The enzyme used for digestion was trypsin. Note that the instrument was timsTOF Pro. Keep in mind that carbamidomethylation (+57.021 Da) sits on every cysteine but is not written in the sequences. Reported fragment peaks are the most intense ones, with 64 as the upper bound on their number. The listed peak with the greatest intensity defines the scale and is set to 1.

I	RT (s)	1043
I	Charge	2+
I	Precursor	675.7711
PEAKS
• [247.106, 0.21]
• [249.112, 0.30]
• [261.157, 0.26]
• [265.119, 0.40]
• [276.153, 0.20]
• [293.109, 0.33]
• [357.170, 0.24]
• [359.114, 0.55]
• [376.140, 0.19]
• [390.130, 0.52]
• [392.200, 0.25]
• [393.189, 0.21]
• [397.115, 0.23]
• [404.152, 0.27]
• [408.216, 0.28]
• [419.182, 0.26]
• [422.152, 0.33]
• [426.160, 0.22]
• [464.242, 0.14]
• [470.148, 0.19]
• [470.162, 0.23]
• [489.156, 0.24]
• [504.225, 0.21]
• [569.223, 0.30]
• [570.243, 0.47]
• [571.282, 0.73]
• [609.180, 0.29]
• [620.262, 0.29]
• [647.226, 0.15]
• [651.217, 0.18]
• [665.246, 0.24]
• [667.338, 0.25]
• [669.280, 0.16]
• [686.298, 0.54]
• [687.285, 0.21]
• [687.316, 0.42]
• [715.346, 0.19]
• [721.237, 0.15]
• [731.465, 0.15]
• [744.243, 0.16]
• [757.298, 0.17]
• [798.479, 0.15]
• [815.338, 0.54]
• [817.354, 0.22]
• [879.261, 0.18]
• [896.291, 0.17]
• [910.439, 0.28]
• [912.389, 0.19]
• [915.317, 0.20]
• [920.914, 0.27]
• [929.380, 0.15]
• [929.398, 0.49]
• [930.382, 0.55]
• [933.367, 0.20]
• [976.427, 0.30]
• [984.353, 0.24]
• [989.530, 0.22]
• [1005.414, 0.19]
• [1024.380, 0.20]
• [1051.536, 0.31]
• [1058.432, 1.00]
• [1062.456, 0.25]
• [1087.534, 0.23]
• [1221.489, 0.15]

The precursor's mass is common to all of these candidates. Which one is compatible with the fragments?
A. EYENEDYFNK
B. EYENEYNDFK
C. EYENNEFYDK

Answer: A
Compare the matched b and y ions: 8 for A, 6 for B and 5 for C.

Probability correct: 99%
Interpreted peaks: [(261.157, "y2"), (265.119, "a2"), (293.109, "b2"), (359.114, "internal NED"), (404.152, "b3-18"), (408.216, "y3"), (422.152, "b3"), (426.160, "internal DYF"), (571.282, "y4"), (647.226, "b5-18"), (665.246, "b5"), (669.280, "y5-17"), (686.298, "y5"), (815.338, "y6"), (912.389, "y7-17"), (929.398, "y7"), (1058.432, "y8"), (1221.489, "y9")]